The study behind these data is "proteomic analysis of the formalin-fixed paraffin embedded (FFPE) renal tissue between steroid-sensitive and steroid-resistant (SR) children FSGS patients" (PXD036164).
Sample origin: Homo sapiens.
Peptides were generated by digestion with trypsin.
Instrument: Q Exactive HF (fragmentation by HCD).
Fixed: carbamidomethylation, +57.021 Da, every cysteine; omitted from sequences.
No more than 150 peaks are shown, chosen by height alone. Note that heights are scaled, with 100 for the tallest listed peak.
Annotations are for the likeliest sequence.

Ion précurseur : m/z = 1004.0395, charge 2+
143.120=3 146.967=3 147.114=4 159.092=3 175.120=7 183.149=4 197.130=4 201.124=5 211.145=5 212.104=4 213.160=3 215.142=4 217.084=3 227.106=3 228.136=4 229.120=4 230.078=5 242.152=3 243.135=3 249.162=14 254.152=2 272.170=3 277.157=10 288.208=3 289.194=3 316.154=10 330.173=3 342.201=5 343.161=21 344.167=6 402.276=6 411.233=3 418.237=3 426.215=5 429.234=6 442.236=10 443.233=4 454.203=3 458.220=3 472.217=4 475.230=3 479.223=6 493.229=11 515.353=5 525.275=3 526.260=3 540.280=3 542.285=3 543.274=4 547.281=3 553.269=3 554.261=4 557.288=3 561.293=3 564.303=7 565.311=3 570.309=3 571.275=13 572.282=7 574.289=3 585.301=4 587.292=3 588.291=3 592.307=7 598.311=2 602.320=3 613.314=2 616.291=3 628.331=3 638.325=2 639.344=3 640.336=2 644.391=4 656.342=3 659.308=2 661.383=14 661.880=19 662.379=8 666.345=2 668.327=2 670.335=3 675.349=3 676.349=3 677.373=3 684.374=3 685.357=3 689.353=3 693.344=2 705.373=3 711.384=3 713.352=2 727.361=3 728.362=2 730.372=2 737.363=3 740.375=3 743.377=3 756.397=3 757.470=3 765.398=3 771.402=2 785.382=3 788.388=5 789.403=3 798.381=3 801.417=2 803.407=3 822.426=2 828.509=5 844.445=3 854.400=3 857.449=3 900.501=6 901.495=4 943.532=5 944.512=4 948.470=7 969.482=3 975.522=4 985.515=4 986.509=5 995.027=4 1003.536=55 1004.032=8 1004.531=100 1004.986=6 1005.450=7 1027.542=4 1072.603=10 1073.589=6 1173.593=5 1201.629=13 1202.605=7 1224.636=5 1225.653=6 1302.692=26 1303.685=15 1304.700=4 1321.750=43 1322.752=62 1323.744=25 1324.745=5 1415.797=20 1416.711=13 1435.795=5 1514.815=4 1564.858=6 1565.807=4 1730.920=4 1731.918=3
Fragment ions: no ion series assigned
Putative IDs: unknown
Neutral mass: 2006.064 Da